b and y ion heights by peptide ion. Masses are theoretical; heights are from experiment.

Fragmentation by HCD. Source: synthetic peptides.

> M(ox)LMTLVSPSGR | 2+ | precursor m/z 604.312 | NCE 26
175.119|13 (y1)
232.140|11 (y2)
261.127|630 (b2)
319.172|15 (y3)
358.208|7 (y7^2+)
392.167|552 (b3)
416.225|332 (y4)
474.253|24 (y9^2+)
493.215|201 (b4)
503.257|895 (y5)
602.326|897 (y6)
606.299|146 (b5)
705.367|139 (b6)
715.410|463 (y7)
792.399|57 (b7)
816.457|999 (y8)
947.498|729 (y9)
1060.582|58 (y10)

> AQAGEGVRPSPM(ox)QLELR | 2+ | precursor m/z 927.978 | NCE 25
175.119|282 (y1)
200.103|78 (b2)
288.203|962 (y2)
699.880|999 (y12^2+)
769.395|268 (b8)
784.380|69 (b15^2+)
828.430|170 (y15^2+)
840.922|72 (b16^2+)
892.460|102 (y16^2+)
1086.561|229 (y9)
1567.753|384 (b15)
1680.837|145 (b16)

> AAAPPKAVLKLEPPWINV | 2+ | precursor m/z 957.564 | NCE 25
143.081|27 (b2)
214.119|32 (b3)
232.129|25 (y2)
311.171|41 (b4)
607.356|61 (b7)
628.345|63 (y5)
643.895|39 (b13^2+)
692.422|22 (b14^2+)
706.425|67 (b8)
725.398|999 (y6)
785.461|268 (b15^2+)
819.509|53 (b9)
842.003|820 (b16^2+)
851.009|973 (y15^2+)
854.441|55 (y7)
886.527|147 (y16^2+)
899.025|268 (b17^2+)
947.604|48 (b10)
1060.688|107 (b11)
1095.620|44 (y9)
1189.730|628 (b12)
1208.704|51 (y10)
1286.783|33 (b13)
1307.772|24 (y11)
1378.809|43 (y12)
1603.957|44 (y14)

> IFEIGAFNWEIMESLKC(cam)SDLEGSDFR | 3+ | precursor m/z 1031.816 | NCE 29
175.119|110 (y1)
261.160|919 (b2)
322.187|500 (y2)
390.202|879 (b3)
503.286|76 (b4)
581.268|139 (y5)
631.345|103 (b6)
710.310|110 (y6)
823.394|225 (y7)
887.393|89 (y15^2+)
943.935|144 (y16^2+)
1008.456|194 (y17^2+)
1025.453|108 (y9)
1101.496|170 (y18^2+)
1158.517|296 (y19^2+)
1185.484|202 (y10)
1232.051|311 (y20^2+)
1267.570|120 (y21^2+)
1296.081|999 (y22^2+)
1313.579|170 (y11)
1352.623|351 (y23^2+)
1417.144|251 (y24^2+)
1426.663|111 (y12)

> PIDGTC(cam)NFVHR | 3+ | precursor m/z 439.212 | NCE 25
156.593|49 (y2^2+)
175.119|192 (y1)
206.127|55 (y3^2+)
211.144|185 (b2)
279.661|73 (y4^2+)
312.178|466 (y2)
326.171|85 (b3)
336.682|51 (y5^2+)
383.193|28 (b4)
411.246|591 (y3)
416.698|93 (y6^2+)
467.222|89 (y7^2+)
484.240|105 (b5)
495.732|245 (y8^2+)
553.246|999 (y9^2+)
558.315|234 (y4)
571.258|15 (b10^2+)
609.788|351 (y10^2+)
644.271|61 (b6)
672.358|183 (y5)
758.314|130 (b7)
832.388|48 (y6)
905.382|34 (b8)
933.436|7 (y7)
990.457|14 (y8)
1004.451|8 (b9)
1105.484|11 (y9)

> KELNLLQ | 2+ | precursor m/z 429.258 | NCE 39
147.076|999 (y1)
258.145|88 (b2)
260.160|90 (y2)
356.224|4 (b6^2+)
371.229|168 (b3)
485.272|109 (b4)
598.356|181 (b5)
711.440|17 (b6)